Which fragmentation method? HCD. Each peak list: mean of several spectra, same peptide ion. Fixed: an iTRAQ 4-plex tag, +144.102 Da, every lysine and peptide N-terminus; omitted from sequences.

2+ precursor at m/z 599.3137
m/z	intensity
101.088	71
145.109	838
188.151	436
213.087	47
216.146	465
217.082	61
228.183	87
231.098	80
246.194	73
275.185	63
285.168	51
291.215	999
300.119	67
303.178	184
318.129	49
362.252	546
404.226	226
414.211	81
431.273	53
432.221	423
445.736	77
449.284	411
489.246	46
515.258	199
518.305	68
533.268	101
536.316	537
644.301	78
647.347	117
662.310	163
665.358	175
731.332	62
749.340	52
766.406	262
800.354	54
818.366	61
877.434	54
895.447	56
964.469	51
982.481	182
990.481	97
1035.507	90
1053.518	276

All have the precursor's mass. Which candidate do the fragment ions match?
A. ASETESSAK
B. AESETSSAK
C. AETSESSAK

A, which is ASETESSAK. Matched b and y ions per candidate: 14 for A, 10 for B and 10 for C.

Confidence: 99%
Ions assigned: intact tag 145.11 | a1 188.15 | int ET-H2O 213.09 | b1 216.15 | int SE 217.08 | int ET 231.10 | a2 275.19 | b2-H2O 285.17 | y1 291.22 | int SET-H2O 300.12 | b2 303.18 | int SET 318.13 | y2 362.25 | a3 404.23 | b3-H2O 414.21 | y3-H2O 431.27 | b3 432.22 | y3 449.28 | b4-H2O 515.26 | y4-H2O 518.31 | b4 533.27 | y4 536.32 | b5-H2O 644.30 | y5-H2O 647.35 | b5 662.31 | y5 665.36 | b6-H2O 731.33 | b6 749.34 | y6 766.41 | b7-H2O 818.37 | y7-H2O 877.43 | y7 895.45 | y8-H2O 964.47 | y8 982.48